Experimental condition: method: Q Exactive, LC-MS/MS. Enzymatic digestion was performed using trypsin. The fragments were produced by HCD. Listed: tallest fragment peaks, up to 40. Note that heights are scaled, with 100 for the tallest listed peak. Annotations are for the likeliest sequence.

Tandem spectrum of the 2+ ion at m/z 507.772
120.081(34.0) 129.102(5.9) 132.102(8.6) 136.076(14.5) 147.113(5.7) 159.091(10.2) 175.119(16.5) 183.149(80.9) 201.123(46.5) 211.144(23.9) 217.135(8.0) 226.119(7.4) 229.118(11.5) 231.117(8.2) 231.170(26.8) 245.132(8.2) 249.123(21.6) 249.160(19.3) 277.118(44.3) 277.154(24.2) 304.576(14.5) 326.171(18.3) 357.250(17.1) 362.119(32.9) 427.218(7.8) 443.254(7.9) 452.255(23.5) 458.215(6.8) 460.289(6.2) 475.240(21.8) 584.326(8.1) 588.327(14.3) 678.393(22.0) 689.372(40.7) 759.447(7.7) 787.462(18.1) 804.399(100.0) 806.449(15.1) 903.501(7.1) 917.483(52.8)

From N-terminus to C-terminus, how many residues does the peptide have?
Its length is 8 residues.

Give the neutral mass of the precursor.
First m/z − 1.00728, then × 2: 1013.529 Da.

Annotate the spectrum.
175.119 (y1) | 475.240 (y3) | 588.327 (y4) | 689.372 (y5) | 804.399 (y6) | 917.483 (y7) | 211.144 (b2) | 326.171 (b3) | 427.218 (b4) | 458.215 (y3-NH3) | 183.149 (a2) | 201.123 (internal LD-CO) | 229.118 (internal LD) | 159.091 (imm W)

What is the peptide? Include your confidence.
PLDTIWNR (prob. 99%)

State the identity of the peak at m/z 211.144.
m/z 211.144 is assigned as b2, that is, the first 2 residues (PL), charge 1+.

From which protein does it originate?
Nicotinamide riboside kinase 1 (NMRK1, Q9NWW6), residues 107 to 114.

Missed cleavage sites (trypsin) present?
No missed cleavages.

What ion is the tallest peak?
The m/z 804.399 peak is y6, meaning the last 6 residues (DTIWNR), charge 1+.